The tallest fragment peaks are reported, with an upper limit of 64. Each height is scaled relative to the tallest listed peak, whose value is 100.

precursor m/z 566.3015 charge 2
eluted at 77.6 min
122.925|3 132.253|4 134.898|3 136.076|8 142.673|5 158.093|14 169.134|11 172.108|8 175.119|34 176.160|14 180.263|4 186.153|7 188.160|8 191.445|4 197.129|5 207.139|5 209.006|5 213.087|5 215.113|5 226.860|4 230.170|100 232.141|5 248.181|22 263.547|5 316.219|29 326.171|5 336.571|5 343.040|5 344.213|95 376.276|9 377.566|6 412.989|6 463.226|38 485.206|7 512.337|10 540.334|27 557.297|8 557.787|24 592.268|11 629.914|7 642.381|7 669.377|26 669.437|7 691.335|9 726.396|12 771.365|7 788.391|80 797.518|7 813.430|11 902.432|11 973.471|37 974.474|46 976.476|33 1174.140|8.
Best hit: [TMT6plex]-NPVEGSSGR (confidence 99%)
Mods: a TMT 6/10/11-plex tag on the N-terminus
Molecular formula: C43[13C]4H79N14[15N]O17
Organism: Homo sapiens
Cleavage: one end was not made by the enzyme
Interpreted peaks: 158.093 -> y1-NH3+; 169.134 -> int. PV-CO; 175.119 -> y1+; 197.129 -> int. PV; 215.113 -> y2-NH3+; 230.170 -> cleaved tag; 232.141 -> y2+; 316.219 -> a1+; 326.171 -> int. PVE; 344.213 -> b1+; 463.226 -> y5+; 512.337 -> a3+; 540.334 -> b3+; 557.297 -> parent-H2O++; 557.787 -> parent-NH3++; 592.268 -> y6+; 669.377 -> b4+; 691.335 -> y7+; 726.396 -> b5+; 771.365 -> y8-NH3+; 788.391 -> y8+; 813.430 -> b6+

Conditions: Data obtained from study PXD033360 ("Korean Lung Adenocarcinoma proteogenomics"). Taxon: Homo sapiens. Experimental condition: material: lung tissue; clinical group: never-smoker lung adenocarcinoma without EGFR or ALK alteration; extract: tryptic peptides, high-pH reversed-phase fraction, global proteome; fraction: 22. For digestion, trypsin was used. The fragmentation method was HCD, and the measurements were made on Q Exactive.